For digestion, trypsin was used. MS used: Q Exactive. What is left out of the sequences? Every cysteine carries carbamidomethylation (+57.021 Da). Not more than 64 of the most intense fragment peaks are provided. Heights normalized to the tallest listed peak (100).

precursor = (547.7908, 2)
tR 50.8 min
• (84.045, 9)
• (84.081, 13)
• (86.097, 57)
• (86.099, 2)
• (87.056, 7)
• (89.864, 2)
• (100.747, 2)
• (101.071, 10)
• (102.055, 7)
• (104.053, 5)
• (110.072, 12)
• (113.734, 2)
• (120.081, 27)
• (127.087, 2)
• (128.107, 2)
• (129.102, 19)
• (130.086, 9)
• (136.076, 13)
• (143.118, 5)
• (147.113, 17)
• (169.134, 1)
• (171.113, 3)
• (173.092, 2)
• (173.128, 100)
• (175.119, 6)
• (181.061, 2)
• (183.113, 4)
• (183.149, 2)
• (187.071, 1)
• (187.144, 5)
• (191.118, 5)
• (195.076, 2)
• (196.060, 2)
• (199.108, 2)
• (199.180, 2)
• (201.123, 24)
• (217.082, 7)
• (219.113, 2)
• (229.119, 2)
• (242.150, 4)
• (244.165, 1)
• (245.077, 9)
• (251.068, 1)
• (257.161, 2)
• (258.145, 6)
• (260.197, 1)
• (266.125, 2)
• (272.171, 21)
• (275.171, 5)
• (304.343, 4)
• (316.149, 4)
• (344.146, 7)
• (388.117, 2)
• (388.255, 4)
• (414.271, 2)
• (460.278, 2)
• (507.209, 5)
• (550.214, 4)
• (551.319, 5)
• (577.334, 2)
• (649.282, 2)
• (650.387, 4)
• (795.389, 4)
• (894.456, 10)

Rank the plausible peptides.
SLDEVYIQK (99%)

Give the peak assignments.
ion	m/z
a2	173.128
immonium L/I	86.097
b2	201.123
y1-18	129.102
y1	147.113
immonium Y	136.076
immonium K-17	84.081
y7	894.456
immonium Q	101.071
y1-17	130.086
immonium E-18	84.045
int DE	245.077
immonium E	102.055
int DEV	344.146
int DE-28	217.082
y2-17	258.145
y4	551.319
int DEVY	507.209
y2	275.171
int IQ	242.150
y5	650.387
y3	388.255
b2-18	183.113
b3	316.149
int LD	229.119
y2-18	257.161

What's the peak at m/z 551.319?
Peak at m/z 551.319, assigned y4: the last 4 residues (YIQK), charge 1+.